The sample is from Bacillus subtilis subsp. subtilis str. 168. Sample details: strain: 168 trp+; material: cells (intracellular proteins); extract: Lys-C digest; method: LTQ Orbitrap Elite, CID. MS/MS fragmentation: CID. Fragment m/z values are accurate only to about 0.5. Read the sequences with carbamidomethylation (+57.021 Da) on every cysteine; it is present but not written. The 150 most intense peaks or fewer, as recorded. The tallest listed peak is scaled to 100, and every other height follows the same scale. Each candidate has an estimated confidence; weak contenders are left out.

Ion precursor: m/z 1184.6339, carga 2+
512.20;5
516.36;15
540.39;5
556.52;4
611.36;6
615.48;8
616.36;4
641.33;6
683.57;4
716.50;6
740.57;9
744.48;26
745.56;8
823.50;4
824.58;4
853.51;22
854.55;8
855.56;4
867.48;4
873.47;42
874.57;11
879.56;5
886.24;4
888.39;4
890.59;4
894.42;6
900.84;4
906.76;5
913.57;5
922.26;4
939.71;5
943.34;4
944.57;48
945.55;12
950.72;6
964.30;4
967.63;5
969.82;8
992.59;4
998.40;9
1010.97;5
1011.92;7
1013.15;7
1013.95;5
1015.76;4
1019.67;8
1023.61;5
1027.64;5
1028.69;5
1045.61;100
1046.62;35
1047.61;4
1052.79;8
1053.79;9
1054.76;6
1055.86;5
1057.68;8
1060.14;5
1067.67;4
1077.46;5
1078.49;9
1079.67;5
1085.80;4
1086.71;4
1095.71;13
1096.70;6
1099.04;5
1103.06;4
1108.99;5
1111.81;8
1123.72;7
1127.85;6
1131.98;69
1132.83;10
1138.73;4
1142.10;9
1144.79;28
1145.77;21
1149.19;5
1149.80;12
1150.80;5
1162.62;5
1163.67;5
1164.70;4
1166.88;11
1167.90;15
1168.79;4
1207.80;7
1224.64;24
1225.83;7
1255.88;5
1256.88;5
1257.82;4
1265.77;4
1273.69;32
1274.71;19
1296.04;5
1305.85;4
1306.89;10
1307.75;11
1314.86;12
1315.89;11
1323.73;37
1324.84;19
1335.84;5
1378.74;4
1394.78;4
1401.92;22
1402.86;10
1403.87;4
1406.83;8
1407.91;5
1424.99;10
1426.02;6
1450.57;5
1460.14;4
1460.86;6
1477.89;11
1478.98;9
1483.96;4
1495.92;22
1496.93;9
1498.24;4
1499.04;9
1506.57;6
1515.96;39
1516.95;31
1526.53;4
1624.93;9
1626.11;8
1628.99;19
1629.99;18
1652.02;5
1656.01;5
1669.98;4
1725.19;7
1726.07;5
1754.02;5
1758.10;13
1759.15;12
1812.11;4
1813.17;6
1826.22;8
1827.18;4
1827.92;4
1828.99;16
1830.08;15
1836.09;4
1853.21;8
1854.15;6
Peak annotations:
y5 516.36
y6 615.48
y7 744.48
y8 873.47
y9 944.57
y10 1045.61
y11 1144.79
y12 1273.69
y13 1401.92
y14 1515.96
y15 1628.99
y16 1758.10
y17 1828.99
b5 540.39
b6 611.36
b7 740.57
b8 853.51
b9 967.63
b10 1095.71
b11 1224.64
b12 1323.73
b13 1424.99
b14 1495.92
b15 1624.93
b16 1754.02
y10-H2O 1027.64
b9-NH3 950.72
b12-H2O 1305.85
b13-H2O 1406.83
b14-H2O 1477.89
a10 1067.67
b10-NH3 or y20(2+) 1078.49
y6 13C 616.36
y7 13C 745.56
b8 13C 854.55
y8 13C 874.57
y9 13C 945.55
y10 13C 1046.62
b10 13C 1096.70
y11 13C 1145.77
b11 13C 1225.83
y12 13C 1274.71
b12 13C 1324.84
y13 13C 1402.86
b13 13C 1426.02
b14-H2O 13C 1478.98
b14 13C 1496.93
y14 13C 1516.95
b15 13C 1626.11
y15 13C 1629.99
y16 13C 1759.15
y17 13C 1830.08
Call: LVDLVAELNQEVTAEEVNAALK
Est. probability: 0.99
PTMs: none; Share of listed intensity explained: 59%; Cleavages seen: 13 of 21; Residues the ladder does not order: L1-V5, N18-K22